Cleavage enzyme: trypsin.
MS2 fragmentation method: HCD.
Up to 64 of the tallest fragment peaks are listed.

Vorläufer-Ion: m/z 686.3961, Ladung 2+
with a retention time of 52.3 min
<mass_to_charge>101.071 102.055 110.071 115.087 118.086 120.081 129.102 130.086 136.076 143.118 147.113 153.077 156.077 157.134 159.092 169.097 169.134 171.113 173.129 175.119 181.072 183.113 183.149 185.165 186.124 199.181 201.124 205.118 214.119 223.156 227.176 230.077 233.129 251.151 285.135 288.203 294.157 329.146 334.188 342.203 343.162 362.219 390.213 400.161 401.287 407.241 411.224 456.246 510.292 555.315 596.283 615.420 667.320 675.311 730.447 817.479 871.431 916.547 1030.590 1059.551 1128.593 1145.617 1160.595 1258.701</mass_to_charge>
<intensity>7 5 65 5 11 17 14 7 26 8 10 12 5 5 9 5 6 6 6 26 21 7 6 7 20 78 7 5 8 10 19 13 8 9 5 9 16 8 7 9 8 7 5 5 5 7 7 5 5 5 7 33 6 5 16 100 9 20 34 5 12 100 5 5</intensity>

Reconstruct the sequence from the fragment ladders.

With m/z 686.3961 and charge 2+, the precursor has a neutral mass of 1370.778 Da.

Stepping through the y ions from the C-terminus, beginning from water plus a proton (19.018):
y1 175.119: +156.101 = R
y2 288.203: +113.084 = L/I
y3 401.287: +113.084 = L/I
y5 615.420: +214.133 = a gap (could be L/I + T, in either order)
y6 730.447: +115.027 = D
y7 817.479: +87.032 = S
y8 916.547: +99.068 = V
y9 1030.590: +114.043 = N
y10 1145.617: +115.027 = D
y11 1258.701: +113.084 = L/I
Taking the last y ion from MH+ leaves 113.08 = L/I

b series from the N-terminal end, starting value H+ (1.007):
b2 227.176: +226.169 = perhaps L/I + L/I
b3 342.203: +115.027 = D
b4 456.246: +114.043 = N
b5 555.315: +99.069 = V

From these steps alone: LLDNVSD[214.133 Da]LLR. I and L are not distinguished.

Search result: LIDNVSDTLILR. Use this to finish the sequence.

214.133: TL, 214.132 by calculation
Peptide mass: 1370.777 Da (calculated).

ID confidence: 99%
Fragment assignments: 1145.617: y10 | 817.479: y7 | 199.181: a2 | 1030.590: y9 | 615.420: y5 | 175.119: y1 | 916.547: y8 | 186.124: int NV-CO | 227.176: b2 | 730.447: y6 | 230.077: int DN | 1128.593: y10-NH3 | 342.203: b3 | 288.203: y2 | 214.119: int NV | 343.162: int IDN | 329.146: int DNV | 456.246: b4 | 1258.701: y11 | 401.287: y3 | 555.315: b5